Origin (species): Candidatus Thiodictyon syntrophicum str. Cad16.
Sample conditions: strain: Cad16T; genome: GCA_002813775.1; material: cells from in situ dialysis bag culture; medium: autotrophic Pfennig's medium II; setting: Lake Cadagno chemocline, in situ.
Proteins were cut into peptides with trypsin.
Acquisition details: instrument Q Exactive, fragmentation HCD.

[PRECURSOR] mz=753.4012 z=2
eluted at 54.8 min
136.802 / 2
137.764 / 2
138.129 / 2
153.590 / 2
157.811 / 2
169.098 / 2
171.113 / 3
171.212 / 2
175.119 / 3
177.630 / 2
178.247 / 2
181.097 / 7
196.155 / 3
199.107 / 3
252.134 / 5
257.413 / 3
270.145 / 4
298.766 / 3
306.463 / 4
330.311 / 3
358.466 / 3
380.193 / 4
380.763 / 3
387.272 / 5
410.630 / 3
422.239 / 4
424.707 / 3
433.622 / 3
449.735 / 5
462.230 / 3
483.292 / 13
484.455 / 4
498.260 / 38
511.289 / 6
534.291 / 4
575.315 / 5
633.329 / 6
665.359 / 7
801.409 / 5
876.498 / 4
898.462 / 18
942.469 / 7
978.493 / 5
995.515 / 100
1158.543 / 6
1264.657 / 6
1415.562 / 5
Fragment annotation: [(175.119, "y1"), (462.230, "y4"), (575.315, "y5"), (801.409, "y7"), (898.462, "y8"), (449.735, "y8++"), (995.515, "y9"), (498.260, "y9++"), (1264.657, "y12"), (511.289, "b6"), (978.493, "y9-NH3"), (422.239, "b5-H2O"), (483.292, "a6"), (169.098, "int AP"), (171.113, "int GL"), (181.097, "int PT-H2O"), (199.107, "int PT"), (252.134, "int PTA-H2O"), (270.145, "int PTA"), (534.291, "int PPPEL")]
ID: AGLPTAPPPELSAER
Conf.: 99%
Modified residues: none
Share of listed intensity explained: 71%
Order not fixed by the main ion series: A1-L3, P4-A6, P9-E10, S12-E14